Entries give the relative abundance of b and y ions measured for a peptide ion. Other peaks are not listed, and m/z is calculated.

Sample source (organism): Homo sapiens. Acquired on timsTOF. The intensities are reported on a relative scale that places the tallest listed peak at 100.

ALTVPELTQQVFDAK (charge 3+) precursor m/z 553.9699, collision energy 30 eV
<peaks>
333.177/100% = y3
385.245/55% = b4
480.245/60% = y4
579.314/95% = y5
611.340/35% = b6
638.333/65% = y11²⁺
707.372/88% = y6
825.472/50% = b8
835.431/43% = y7
936.479/51% = y8
1049.563/23% = y9
</peaks>

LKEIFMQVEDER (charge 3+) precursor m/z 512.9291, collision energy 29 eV
<peaks>
304.162/21% = y2
324.153/68% = y5²⁺
371.229/31% = b3
419.188/42% = y3
453.703/8% = y7²⁺
484.313/49% = b4
548.231/100% = y4
631.381/31% = b5
647.299/85% = y5
648.300/39% = y10²⁺
712.348/54% = y11²⁺
762.422/23% = b6
775.358/35% = y6
890.480/31% = b7
906.399/16% = y7
1053.467/42% = y8
</peaks>

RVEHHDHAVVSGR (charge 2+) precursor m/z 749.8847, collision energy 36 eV
<peaks>
418.241/54% = y4
588.346/22% = y6
659.337/33% = b5
725.405/100% = y7
774.364/69% = b6
840.432/67% = y8
1114.550/29% = y10
</peaks>

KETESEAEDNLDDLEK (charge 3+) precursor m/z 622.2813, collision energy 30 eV
<peaks>
359.193/19% = b3
366.692/40% = y6²⁺
389.239/21% = y3
423.714/41% = y7²⁺
488.235/34% = b4
504.266/76% = y4
545.749/33% = y9²⁺
567.233/22% = b10²⁺
575.267/60% = b5
581.267/32% = y10²⁺
619.293/100% = y5
623.775/41% = b11²⁺
704.310/52% = b6
732.377/4% = y6
775.347/42% = b7
846.420/12% = y7
904.389/11% = b8
961.447/17% = y8
1019.416/10% = b9
1090.490/24% = y9
1133.459/12% = b10
1246.543/21% = b11
</peaks>

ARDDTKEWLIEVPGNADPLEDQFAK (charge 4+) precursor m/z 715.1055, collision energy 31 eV
<peaks>
343.172/57% = b3
365.218/91% = y3
474.245/100% = y8²⁺
558.278/69% = b9²⁺
679.341/73% = b11²⁺
728.875/65% = b12²⁺
737.346/91% = y6
816.385/34% = b7
850.430/46% = y7
862.934/80% = b15²⁺
871.933/88% = y16²⁺
898.452/46% = b16²⁺
947.483/35% = y8
955.966/65% = b17²⁺
</peaks>

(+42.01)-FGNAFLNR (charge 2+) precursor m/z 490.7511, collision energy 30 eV
<peaks>
289.162/57% = y2
402.246/81% = y3
432.188/63% = b4
549.314/100% = y4
579.256/27% = b5
692.340/19% = b6
806.383/21% = b7
</peaks>

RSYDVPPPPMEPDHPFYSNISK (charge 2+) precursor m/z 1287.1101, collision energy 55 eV
<peaks>
407.204/100% = b3
522.231/6% = b4
621.299/48% = b5
718.352/39% = b6
955.488/28% = y8
</peaks>

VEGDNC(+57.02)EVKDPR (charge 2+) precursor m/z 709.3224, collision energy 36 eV
<peaks>
272.172/75% = y2
387.199/69% = y3
401.167/52% = b4
515.294/100% = y4
675.240/33% = b6
743.405/17% = y6
804.283/56% = b7
903.351/96% = b8
903.435/21% = y7
1132.505/56% = y9
1146.473/85% = b10
1189.527/59% = y10
</peaks>

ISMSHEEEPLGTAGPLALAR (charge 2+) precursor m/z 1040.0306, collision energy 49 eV
<peaks>
556.255/89% = b5
685.297/100% = b6
697.436/66% = y7
943.383/31% = b8
1040.435/73% = b9
1136.679/44% = y12
1210.541/91% = b11
</peaks>

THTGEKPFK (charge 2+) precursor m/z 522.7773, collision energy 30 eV
<peaks>
239.114/93% = b2
294.181/99% = y2
340.162/65% = b3
391.234/100% = y3
519.329/100% = y4
526.226/79% = b5
705.393/92% = y6
751.373/8% = b7
806.441/57% = y7
898.442/80% = b8
</peaks>

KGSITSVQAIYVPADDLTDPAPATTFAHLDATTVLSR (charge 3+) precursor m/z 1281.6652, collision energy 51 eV
<peaks>
487.287/83% = b5
673.388/63% = b7
676.399/33% = y6
747.436/62% = y7
766.907/61% = y14²⁺
801.446/54% = b8
850.952/31% = y16²⁺
872.484/54% = b9
934.997/57% = y18²⁺
985.568/50% = b10
992.510/45% = y19²⁺
1112.606/51% = y10
1157.090/100% = y22²⁺
1247.699/67% = b12
1298.648/63% = y25²⁺
1366.195/78% = b27²⁺
1431.759/37% = y13
</peaks>

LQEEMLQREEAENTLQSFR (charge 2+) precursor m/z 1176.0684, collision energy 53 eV
<peaks>
242.150/83% = b2
409.219/85% = y3
500.235/93% = b4
537.278/63% = y4
744.360/43% = b6
751.410/39% = y6
865.453/68% = y7
1028.519/63% = b8
1065.532/50% = y9
1194.575/10% = y10
1286.604/100% = b10
</peaks>

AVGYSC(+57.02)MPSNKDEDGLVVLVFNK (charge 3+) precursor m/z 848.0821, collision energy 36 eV
<peaks>
391.198/41% = b4
408.224/58% = y3
478.230/76% = b5
507.293/33% = y4
620.377/57% = y5
638.260/63% = b6
655.779/7% = b12²⁺
719.445/29% = y6
720.300/83% = b13²⁺
738.409/43% = y13²⁺
769.301/46% = b7
777.814/100% = b14²⁺
806.324/100% = b15²⁺
818.513/69% = y7
838.946/59% = y15²⁺
862.866/72% = b16²⁺
866.354/50% = b8
887.473/67% = y16²⁺
952.993/49% = y17²⁺
961.935/83% = b18²⁺
988.619/50% = y9
1018.477/43% = b19²⁺
1033.008/76% = y18²⁺
1067.428/48% = b10
1076.524/95% = y19²⁺
1141.545/96% = b21²⁺
1186.567/50% = y21²⁺
</peaks>

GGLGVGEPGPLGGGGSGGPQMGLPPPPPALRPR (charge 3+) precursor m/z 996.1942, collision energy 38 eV
<peaks>
384.224/100% = b5
441.246/40% = b6
452.280/80% = y8²⁺
549.333/82% = y10²⁺
570.288/77% = b7
699.906/34% = y13²⁺
724.362/68% = b9
812.461/28% = y15²⁺
903.552/18% = y8
934.499/58% = b11
991.521/65% = b12
998.531/15% = y21²⁺
1027.042/100% = y22²⁺
1048.542/61% = b13
1097.658/58% = y10
1105.564/20% = b14
1209.147/26% = y26²⁺
1302.179/62% = y28²⁺
</peaks>